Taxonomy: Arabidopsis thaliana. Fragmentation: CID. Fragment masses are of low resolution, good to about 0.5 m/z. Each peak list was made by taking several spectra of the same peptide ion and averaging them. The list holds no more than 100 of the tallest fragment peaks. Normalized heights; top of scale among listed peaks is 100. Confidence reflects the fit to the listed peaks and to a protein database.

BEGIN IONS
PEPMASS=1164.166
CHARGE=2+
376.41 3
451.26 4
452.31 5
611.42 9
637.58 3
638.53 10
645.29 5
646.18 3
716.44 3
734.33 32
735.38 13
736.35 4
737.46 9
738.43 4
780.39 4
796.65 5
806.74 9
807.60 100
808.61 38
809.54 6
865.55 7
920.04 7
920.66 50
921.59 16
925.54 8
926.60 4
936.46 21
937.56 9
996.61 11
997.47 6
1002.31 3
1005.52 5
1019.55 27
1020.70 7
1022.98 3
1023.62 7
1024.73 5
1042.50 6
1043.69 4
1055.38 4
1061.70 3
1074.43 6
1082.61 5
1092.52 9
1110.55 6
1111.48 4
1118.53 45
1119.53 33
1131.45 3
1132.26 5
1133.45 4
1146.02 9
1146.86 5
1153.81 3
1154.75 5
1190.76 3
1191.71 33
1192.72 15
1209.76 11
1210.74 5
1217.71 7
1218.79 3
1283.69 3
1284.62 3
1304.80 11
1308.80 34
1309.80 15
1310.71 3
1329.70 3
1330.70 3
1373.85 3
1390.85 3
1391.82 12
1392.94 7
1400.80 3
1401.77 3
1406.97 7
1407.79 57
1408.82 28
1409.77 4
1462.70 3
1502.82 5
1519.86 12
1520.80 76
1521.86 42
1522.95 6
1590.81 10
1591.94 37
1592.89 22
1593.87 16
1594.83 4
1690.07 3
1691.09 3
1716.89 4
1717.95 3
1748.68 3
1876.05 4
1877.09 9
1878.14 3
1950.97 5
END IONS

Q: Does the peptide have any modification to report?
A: Yes, the following: an iTRAQ 8-plex tag on the N-terminus, carbamidomethylation on C16 and an iTRAQ 8-plex tag on K17.

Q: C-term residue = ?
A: K, that is, lysine.

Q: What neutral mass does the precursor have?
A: It is 2326.317 Da, since (m/z − 1.00728) × 2 gives that value.

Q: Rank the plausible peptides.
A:
  (itraq8)-FGEVAGASSVVVLPVC(cam)K(itraq8) (99%)

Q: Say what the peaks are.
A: 451.26 y(1), 452.31 b(1), 611.42 y(2), 638.53 b(3), 737.46 b(4), 738.43 b(4) 13C, 780.39 a(5), 807.60 y(4), 808.61 y(4) 13C, 865.55 b(6), 920.66 y(5), 921.59 y(5) 13C, 936.46 b(7), 937.56 b(7) 13C, 1005.52 b(8)-H2O, 1019.55 y(6), 1020.70 y(6) 13C, 1023.62 b(8), 1024.73 b(8) 13C, 1082.61 a(9), 1092.52 b(9)-H2O, 1110.55 b(9), 1111.48 b(9) 13C, 1118.53 y(7), 1119.53 y(7) 13C, 1191.71 b(10)-H2O, 1192.72 b(10)-H2O 13C, 1209.76 b(10), 1210.74 b(10) 13C, 1217.71 y(8), 1218.79 y(8) 13C, 1304.80 y(9), 1308.80 b(11), 1309.80 b(11) 13C, 1373.85 y(10)-H2O, 1391.82 y(10), 1392.94 y(10) 13C, 1407.79 b(12), 1408.82 b(12) 13C, 1519.86 y(12), 1520.80 b(13), 1521.86 b(13) 13C, 1590.81 y(13), 1690.07 y(14), 1691.09 y(14) 13C, 1716.89 b(15), 1717.95 b(15) 13C, 1876.05 y(16), 1877.09 b(16), 1878.14 b(16) 13C